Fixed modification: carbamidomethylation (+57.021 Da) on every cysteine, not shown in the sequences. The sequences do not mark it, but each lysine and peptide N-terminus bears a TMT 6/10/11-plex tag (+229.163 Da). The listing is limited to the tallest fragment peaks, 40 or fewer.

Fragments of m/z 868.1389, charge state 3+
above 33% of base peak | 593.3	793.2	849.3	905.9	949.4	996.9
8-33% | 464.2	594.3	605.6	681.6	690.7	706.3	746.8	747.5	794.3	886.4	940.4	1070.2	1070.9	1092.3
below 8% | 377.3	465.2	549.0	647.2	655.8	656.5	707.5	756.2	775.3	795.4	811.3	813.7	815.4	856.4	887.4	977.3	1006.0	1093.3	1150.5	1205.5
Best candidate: FPEIVAPLLTSIDAISLECER [almost certain, 99%]
Molecular formula: C114[13C]4H193N26[15N]O36S | Precursor error: +0.8 ppm | Backbone bonds with an ion: 13 of 20 | Organism: Mus musculus | Neutral mass: 2601.395 Da | Stretches of unproven order: P2-V5, P7-L9, C19-R21
Fragment matches: y3 = 464.2, y4 = 593.3, y5 = 706.3, y6 = 793.2, y8 = 977.3, y9 = 1092.3, y10 = 1205.5, b1 = 377.3, b5 = 815.4, b6 = 886.4, b9^2 = 605.6, b10^2 = 655.8, b12^2 = 756.2, b13^2 = 813.7, b14^2 = 849.3, b15^2 = 905.9, b16^2 = 949.4, b18^2 = 1070.2, y6-18 = 775.3, b12-18^2 = 746.8, b16-18^2 or b16-17^2 = 940.4, y3 iso1 = 465.2, y4 iso1 = 594.3, y6 iso1 = 794.3, b6 iso1 = 887.4, y9 iso1 = 1093.3

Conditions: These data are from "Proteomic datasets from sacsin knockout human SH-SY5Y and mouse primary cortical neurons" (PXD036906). Organism: Mus musculus. The enzyme used for digestion was trypsin. The fragmentation method was CID. Fragment m/z values are accurate only to about 0.5.